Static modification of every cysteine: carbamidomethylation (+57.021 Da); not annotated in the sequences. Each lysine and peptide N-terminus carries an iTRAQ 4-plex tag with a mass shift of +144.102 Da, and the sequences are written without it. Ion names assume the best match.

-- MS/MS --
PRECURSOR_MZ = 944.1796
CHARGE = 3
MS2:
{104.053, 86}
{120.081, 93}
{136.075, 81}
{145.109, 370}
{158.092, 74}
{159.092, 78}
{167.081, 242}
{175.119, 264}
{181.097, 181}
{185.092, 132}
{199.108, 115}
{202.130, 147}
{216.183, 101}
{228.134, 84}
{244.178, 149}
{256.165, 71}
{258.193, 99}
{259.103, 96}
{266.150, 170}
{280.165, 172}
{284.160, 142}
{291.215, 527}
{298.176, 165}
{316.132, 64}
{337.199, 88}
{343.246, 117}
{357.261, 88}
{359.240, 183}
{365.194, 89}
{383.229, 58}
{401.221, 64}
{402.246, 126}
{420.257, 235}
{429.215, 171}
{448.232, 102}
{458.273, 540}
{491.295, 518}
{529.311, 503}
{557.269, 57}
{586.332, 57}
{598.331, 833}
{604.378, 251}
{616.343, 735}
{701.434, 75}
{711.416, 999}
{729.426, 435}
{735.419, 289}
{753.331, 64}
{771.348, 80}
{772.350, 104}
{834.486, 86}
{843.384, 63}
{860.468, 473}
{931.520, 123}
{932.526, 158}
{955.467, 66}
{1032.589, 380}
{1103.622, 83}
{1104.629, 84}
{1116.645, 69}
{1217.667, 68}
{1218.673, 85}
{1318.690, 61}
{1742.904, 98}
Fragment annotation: 104.053 (M immonium), 145.109 (whole tag), 167.081 (PS-H2O internal), 181.097 (PT-H2O internal), 185.092 (PS internal), 199.108 (PT internal), 216.183 (a1), 228.134 (NL internal), 244.178 (b1), 259.103 (SGN internal), 266.150 (PSV-H2O internal), 280.165 (PTV-H2O internal), 284.160 (PSV internal), 291.215 (y1), 298.176 (PTV internal), 316.132 (MPS internal), 343.246 (b2), 383.229 (PSVV internal), 402.246 (y2-H2O), 420.257 (y2), 429.215 (SIMP internal), 458.273 (b3), 491.295 (y3), 529.311 (b4), 598.331 (b5-H2O), 604.378 (y4), 616.343 (b5), 701.434 (a6), 711.416 (b6-H2O), 729.426 (b6), 735.419 (y5), 834.486 (y6), 860.468 (b7), 1032.589 (y8), 1103.622 (y9), 1104.629 (y9 isotope), 1217.667 (y10), 1218.673 (y10 isotope)
Assignment: VVDASIMPSVVSGNLNAPTVMIAEK
Match probability: 99%
Modifications: only the fixed ones
Chemical formula: C118[13C]6H212N30[15N]2O38S2
Monoisotopic mass: 2829.5224 Da
Matched intensity: 80%
Bond coverage: 16 of 24
Source protein: Choline dehydrogenase, mitochondrial (Chdh, Q8BJ64)
Taxon: Mus musculus
Precursor neutral mass: 2829.517 Da
Order taken from the database: P8-L15, P18-T19

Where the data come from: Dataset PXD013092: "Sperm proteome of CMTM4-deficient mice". The sample analysed here came from Mus musculus. Digest: trypsin. Instrument | Q Exactive.